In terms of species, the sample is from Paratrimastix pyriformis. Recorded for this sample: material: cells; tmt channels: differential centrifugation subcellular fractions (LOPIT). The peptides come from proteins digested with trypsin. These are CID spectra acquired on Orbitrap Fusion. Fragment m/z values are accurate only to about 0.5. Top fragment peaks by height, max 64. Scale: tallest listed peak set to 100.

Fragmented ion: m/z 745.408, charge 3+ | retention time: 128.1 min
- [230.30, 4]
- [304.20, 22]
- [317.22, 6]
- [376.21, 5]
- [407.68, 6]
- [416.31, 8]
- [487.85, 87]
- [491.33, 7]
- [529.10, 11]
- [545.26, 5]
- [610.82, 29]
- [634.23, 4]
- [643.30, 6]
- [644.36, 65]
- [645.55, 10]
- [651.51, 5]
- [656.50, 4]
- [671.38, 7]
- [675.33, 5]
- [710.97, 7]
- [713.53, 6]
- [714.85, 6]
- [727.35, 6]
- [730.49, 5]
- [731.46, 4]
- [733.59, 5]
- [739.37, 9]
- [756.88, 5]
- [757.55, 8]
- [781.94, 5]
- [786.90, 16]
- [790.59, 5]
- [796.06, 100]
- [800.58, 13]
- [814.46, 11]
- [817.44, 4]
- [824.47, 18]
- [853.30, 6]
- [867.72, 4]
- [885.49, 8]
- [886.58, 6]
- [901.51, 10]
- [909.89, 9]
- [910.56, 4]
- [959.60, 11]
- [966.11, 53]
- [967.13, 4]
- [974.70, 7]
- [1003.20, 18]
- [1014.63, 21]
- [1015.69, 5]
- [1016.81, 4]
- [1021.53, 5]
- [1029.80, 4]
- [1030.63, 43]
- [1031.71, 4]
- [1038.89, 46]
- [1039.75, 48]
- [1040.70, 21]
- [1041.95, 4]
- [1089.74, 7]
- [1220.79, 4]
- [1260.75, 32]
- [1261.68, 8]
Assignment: [TMT6plex]-SVLDLGAEMDALK[TMT6plex]EER, 0.99
Modified residues: a TMT 6/10/11-plex tag on the N-terminus and a TMT 6/10/11-plex tag on K13; Elemental formula: C90[13C]8H166N22[15N]2O32S; Calculated mass: 2233.2030 Da; Explained intensity: 65%; Cleavages seen: 12 of 15; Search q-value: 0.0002; Residues the ladder does not order: L3-D4, A11-L12, K13-E14
Explained peaks:
- [230.30, 4] "?"
- [304.20, 22] "y2"
- [317.22, 6] "b1"
- [376.21, 5] "?"
- [407.68, 6] "?"
- [416.31, 8] "b2"
- [487.85, 87] "y6²⁺"
- [491.33, 7] "?"
- [529.10, 11] "?"
- [545.26, 5] "?"
- [610.82, 29] "y8²⁺"
- [634.23, 4] "?"
- [643.30, 6] "?"
- [644.36, 65] "b4"
- [645.55, 10] "b4 isotope"
- [651.51, 5] "?"
- [656.50, 4] "?"
- [671.38, 7] "?"
- [675.33, 5] "y9²⁺"
- [710.97, 7] "y10²⁺"
- [713.53, 6] "?"
- [714.85, 6] "?"
- [727.35, 6] "?"
- [730.49, 5] "?"
- [731.46, 4] "?"
- [733.59, 5] "?"
- [739.37, 9] "y11²⁺ or b5-H2O"
- [756.88, 5] "?"
- [757.55, 8] "b5"
- [781.94, 5] "?"
- [786.90, 16] "y12-H2O²⁺"
- [790.59, 5] "y4"
- [796.06, 100] "y12²⁺"
- [800.58, 13] "?"
- [814.46, 11] "b6"
- [817.44, 4] "?"
- [824.47, 18] "?"
- [853.30, 6] "?"
- [867.72, 4] "?"
- [885.49, 8] "b7"
- [886.58, 6] "?"
- [901.51, 10] "?"
- [909.89, 9] "y14²⁺"
- [910.56, 4] "?"
- [959.60, 11] "y15²⁺"
- [966.11, 53] "b14²⁺"
- [967.13, 4] "?"
- [974.70, 7] "y6"
- [1003.20, 18] "?"
- [1014.63, 21] "b8"
- [1015.69, 5] "b8 isotope"
- [1016.81, 4] "?"
- [1021.53, 5] "?"
- [1029.80, 4] "?"
- [1030.63, 43] "b15²⁺"
- [1031.71, 4] "?"
- [1038.89, 46] "?"
- [1039.75, 48] "?"
- [1040.70, 21] "?"
- [1041.95, 4] "?"
- [1089.74, 7] "y7"
- [1220.79, 4] "y8"
- [1260.75, 32] "b10"
- [1261.68, 8] "b10 isotope"